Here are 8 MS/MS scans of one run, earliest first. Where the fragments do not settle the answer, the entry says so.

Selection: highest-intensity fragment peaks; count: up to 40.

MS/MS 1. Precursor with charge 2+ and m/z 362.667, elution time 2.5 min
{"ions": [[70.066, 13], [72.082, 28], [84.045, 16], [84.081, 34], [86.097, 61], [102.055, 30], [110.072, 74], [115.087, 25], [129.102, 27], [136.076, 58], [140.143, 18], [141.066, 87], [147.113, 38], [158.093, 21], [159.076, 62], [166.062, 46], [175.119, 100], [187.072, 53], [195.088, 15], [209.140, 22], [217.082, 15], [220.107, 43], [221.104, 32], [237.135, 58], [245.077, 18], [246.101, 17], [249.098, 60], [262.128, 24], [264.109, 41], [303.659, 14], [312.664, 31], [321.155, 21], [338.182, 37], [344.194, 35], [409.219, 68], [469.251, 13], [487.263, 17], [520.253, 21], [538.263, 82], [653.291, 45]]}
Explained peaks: none
Best hit: not identified
Measured neutral mass: 723.319 Da

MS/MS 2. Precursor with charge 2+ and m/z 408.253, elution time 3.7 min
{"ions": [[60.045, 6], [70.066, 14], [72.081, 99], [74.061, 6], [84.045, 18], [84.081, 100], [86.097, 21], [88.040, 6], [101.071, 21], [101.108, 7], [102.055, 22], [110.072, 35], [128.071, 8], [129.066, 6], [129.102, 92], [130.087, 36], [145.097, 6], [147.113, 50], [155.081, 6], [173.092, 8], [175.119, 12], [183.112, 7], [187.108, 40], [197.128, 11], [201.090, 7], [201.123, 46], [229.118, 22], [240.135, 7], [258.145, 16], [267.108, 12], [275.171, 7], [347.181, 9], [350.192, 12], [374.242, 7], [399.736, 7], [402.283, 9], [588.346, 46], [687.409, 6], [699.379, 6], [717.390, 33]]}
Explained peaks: [(147.113, "y1+ +K"), (275.171, "y2+ +Q"), (374.242, "y3+ +V"), (687.409, "y6+ +AEI"), (129.102, "y1-H2O+"), (130.087, "y1-NH3+"), (258.145, "y2-NH3+"), (183.112, "b2-NH3+"), (101.108, "a1+"), (399.736, "prec-NH3++"), (72.081, "Imm-V"), (84.045, "Imm-E-H2O"), (84.081, "Imm-K-NH3"), (86.097, "Imm-L/I"), (101.071, "Imm-Q"), (102.055, "Imm-E")]
Best hit: KAEIVQK - 35%; alternatively KAELVQK - 35%; alternatively EALKVQK - 10%
Measured neutral mass: 814.491 Da

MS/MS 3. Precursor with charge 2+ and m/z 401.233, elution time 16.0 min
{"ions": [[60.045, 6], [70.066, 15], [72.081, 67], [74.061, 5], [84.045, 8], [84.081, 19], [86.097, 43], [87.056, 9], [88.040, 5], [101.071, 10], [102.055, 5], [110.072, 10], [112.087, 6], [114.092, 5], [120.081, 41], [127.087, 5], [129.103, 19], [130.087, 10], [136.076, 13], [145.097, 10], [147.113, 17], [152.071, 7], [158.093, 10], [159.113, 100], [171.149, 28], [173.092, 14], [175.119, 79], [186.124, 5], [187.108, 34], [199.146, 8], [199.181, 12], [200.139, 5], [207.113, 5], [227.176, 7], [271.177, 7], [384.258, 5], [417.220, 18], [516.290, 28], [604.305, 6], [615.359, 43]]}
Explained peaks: [(175.119, "y1+ +R"), (417.220, "y3+ +NQ"), (516.290, "y4+ +V"), (615.359, "y5+ +V"), (187.108, "b2+ +SV"), (158.093, "y1-NH3+"), (60.045, "a1+"), (159.113, "a2+"), (171.149, "internal-VV-CO"), (199.146, "internal-VV"), (72.081, "Imm-V"), (84.045, "Imm-Q-NH3"), (87.056, "Imm-N"), (101.071, "Imm-Q"), (112.087, "Imm-R-NH3")]
Best hit: SVVVNQR - 70%
Measured neutral mass: 800.451 Da

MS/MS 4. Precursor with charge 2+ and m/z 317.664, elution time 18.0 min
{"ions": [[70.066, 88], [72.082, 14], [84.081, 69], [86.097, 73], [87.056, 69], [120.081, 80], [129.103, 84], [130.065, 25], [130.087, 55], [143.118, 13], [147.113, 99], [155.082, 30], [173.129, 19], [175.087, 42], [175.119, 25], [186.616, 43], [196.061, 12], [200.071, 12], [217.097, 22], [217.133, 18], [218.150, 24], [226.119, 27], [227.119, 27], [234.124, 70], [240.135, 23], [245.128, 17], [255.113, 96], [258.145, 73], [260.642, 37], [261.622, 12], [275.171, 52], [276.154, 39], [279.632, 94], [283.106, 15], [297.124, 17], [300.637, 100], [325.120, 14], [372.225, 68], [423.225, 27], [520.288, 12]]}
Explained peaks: none
Best hit: unknown
Measured neutral mass: 633.313 Da

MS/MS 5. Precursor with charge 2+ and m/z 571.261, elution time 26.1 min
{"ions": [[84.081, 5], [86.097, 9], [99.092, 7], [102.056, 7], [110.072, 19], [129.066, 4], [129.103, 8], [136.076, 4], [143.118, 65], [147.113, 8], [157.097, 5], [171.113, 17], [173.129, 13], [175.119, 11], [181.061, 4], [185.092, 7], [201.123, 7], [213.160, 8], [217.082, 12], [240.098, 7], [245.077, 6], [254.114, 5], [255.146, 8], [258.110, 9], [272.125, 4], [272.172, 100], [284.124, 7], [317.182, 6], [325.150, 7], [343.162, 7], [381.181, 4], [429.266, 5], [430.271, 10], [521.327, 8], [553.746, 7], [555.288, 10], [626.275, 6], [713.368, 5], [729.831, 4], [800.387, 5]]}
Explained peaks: [(175.119, "y1+ +R"), (272.172, "y2+ +P"), (555.288, "y5+ +PAD"), (800.387, "y8+ +SSA"), (245.077, "b2+ +DE"), (255.146, "y2-NH3+"), (217.082, "a2+"), (254.114, "internal-PSS-H2O"), (272.125, "internal-PSS"), (284.124, "internal-PAD"), (343.162, "internal-PSSA"), (102.056, "Imm-E")]
Best hit: DEPSSAPADPR - 95%
Mods: none | Explained intensity: 40% | Measured neutral mass: 1140.507 Da

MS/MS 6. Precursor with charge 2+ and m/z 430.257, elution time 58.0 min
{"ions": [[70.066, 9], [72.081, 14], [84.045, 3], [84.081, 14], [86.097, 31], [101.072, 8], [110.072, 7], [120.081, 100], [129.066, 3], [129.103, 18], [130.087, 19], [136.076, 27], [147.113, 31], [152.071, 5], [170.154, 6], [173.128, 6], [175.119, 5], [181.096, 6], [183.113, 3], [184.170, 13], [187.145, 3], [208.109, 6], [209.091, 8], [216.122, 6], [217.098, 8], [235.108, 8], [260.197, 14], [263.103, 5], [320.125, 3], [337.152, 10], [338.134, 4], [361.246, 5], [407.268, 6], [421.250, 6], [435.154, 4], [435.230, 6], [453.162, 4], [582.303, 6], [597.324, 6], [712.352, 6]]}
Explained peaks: [(147.113, "y1+ +K"), (260.197, "y2+ +L"), (407.268, "y3+ +F"), (129.103, "y1-H2O+"), (130.087, "y1-NH3+"), (208.109, "b2-H2O+"), (209.091, "b2-NH3+"), (337.152, "b3-NH3+"), (435.230, "b4-H2O+"), (582.303, "b5-H2O+"), (101.072, "a1+"), (421.250, "prec-H2O++"), (70.066, "Imm-P"), (72.081, "Imm-V"), (84.045, "Imm-Q-NH3"), (84.081, "Imm-K-NH3"), (86.097, "Imm-L/I"), (120.081, "Imm-F")]
Best hit: QPQVFLK - 30%
Measured neutral mass: 858.499 Da

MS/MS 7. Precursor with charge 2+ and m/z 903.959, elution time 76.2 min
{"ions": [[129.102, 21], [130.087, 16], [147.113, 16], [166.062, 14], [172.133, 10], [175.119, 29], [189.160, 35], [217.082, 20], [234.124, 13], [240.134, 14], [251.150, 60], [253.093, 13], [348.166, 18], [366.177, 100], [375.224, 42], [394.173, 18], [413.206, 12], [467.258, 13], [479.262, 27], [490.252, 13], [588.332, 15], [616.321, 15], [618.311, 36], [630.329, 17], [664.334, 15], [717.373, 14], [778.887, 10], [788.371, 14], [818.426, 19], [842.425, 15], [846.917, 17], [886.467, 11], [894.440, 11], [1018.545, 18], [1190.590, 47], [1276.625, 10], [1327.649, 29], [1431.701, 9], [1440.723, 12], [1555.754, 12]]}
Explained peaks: none
Best hit: unknown
Measured neutral mass: 1805.903 Da

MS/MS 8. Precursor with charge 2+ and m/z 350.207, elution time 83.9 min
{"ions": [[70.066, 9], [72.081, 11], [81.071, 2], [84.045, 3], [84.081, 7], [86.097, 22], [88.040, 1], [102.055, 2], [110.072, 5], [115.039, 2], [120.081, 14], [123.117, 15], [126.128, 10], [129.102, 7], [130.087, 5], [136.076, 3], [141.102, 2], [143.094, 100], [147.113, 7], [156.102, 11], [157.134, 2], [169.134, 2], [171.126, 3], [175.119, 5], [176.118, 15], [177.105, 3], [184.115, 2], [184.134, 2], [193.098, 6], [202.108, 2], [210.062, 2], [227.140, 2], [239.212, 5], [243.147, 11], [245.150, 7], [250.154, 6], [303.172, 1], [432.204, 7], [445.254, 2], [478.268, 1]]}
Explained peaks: none
Best hit: no peptide assigned
Measured neutral mass: 698.399 Da

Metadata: The study covers Caenorhabditis elegans and Homo sapiens. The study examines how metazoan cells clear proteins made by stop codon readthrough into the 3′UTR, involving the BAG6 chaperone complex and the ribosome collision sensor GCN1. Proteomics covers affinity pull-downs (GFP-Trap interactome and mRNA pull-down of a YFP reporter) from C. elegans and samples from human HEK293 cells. The digest was prepared with trypsin. The spectra come from Q Exactive HF, and fragmentation was by HCD.